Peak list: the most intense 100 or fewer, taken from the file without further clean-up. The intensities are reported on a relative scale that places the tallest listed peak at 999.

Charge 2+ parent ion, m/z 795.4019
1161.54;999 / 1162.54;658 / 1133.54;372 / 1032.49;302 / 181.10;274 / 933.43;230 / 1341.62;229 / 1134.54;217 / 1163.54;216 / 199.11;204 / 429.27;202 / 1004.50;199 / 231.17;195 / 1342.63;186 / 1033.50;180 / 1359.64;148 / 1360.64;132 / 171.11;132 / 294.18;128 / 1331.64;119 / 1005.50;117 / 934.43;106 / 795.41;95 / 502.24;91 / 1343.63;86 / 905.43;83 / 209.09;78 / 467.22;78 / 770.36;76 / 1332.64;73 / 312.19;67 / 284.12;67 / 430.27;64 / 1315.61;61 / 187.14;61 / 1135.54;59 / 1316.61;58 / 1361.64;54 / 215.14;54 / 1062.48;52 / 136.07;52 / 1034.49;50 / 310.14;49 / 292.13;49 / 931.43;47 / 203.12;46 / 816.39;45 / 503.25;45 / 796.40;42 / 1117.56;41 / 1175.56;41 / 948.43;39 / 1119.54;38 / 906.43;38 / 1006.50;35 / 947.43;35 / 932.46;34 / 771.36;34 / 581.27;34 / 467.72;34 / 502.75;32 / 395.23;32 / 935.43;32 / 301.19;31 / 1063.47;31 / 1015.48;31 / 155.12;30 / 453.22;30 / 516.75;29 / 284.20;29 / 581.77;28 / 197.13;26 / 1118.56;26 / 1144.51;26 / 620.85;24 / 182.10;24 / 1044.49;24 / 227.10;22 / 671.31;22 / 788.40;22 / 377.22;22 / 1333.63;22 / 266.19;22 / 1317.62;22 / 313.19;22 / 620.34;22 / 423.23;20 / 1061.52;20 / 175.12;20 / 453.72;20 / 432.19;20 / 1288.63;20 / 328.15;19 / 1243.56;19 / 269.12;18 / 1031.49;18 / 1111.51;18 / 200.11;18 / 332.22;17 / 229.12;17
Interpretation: VMDRPGNYVEPTIV
Confidence: confident, 99%
Theoretical neutral mass: 1588.7919 Da
Bonds covered: 7 of 13
From protein: Alpha-aminoadipic semialdehyde dehydrogenase (ALDH7A1, P49419)
Residues: 401-414
Precursor neutral mass: 1588.789 Da
Fragment ions: y2 +IV 231.17, y3 +T 332.22, y4 +P 429.27, b4 502.24, b7 +PGN 770.36, b8 +Y 933.43, b8^2 467.22, b9 +V 1032.49, b9^2 516.75, b10 +E 1161.54, b10^2 581.27, b12 +PT 1359.64, b10-17 1144.51, b12-18 1341.62, a2 203.12, a8 905.43, a9 1004.50, a10 1133.54, a12 1331.64, int(PT-28) 171.11, int(PT-18) 181.10, int(TI-28) 187.14, int(TI-18) 197.13, int(PT) 199.11, int(EP-18) 209.09, int(TI) 215.14, int(EP) 227.10, int(VE) 229.12, int(PGN) 269.12, int(PTI-18) 294.18, int(EPT-18) 310.14, int(PTI) 312.19, int(EPT) 328.15, int(PGNY) 432.19, immonium Y 136.07, int(PT-18) iso1 182.10, int(PT) iso1 200.11, y4 iso1 430.27, b8^2 iso1 467.72, b4 iso1 503.25, b10^2 iso1 581.77, b7 iso1 771.36, a8 iso1 906.43, b8 iso1 934.43, b8 iso2 935.43, a9 iso1 1005.50, a9 iso2 1006.50, b9 iso1 1033.50, a10 iso1 1134.54, a10 iso2 1135.54, b10 iso1 1162.54, b10 iso2 1163.54, a12 iso1 1332.64, a12 iso2 1333.63, b12-18 iso1 1342.63, b12-18 iso2 1343.63, b12 iso1 1360.64, b12 iso2 1361.64

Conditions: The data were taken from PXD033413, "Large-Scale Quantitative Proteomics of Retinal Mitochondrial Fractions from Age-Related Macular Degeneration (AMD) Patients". Sample source (organism): Homo sapiens. The sample: material: retinal pigment epithelium, organelle-enriched fraction; clinical group: early AMD (Minnesota Grading System stage 2). The enzyme used for digestion was trypsin. Acquisition was done on Orbitrap Fusion Lumos.